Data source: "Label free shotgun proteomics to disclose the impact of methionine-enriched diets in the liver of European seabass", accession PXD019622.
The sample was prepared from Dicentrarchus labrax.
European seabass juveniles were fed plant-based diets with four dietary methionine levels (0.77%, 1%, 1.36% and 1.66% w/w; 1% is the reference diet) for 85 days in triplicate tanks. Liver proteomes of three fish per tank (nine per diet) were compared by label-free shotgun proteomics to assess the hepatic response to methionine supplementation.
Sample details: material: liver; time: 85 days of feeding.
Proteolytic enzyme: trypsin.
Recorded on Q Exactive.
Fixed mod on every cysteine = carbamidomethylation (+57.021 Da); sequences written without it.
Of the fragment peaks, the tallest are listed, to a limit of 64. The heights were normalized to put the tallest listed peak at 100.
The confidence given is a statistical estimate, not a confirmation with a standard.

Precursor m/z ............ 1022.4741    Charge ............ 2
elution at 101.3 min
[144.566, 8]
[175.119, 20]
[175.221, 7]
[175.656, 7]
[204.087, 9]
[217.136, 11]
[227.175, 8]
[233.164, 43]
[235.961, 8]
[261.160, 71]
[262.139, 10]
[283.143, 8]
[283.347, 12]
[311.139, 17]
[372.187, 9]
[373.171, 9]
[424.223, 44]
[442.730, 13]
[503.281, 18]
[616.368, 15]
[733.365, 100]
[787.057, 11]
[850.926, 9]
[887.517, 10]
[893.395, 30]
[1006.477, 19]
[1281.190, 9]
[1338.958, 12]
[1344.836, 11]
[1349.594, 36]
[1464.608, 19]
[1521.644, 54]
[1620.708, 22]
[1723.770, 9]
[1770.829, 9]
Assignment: IFYVGDGGNDLCPTSCLR (probable, 90%)
Elemental formula: C87H134N24O29S2; Explained intensity: 68%; Backbone bonds with an ion: 9 of 17; Protein: Phosphatase phospho2 (phospho2, A0A8P4GDZ4); Protein positions: 174-191; Species: Dicentrarchus labrax; Precursor neutral mass: 2042.934 Da; Stretches of unproven order: I1-F2, G7-D10, P13-L17
Marked peaks:
175.119  y1
733.365  y6
893.395  y7
1006.477  y8
1349.594  y12
1464.608  y13
1521.644  y14
1620.708  y15
261.160  b2
424.223  b3
233.164  a2
283.143  FY-CO internal
311.139  FY internal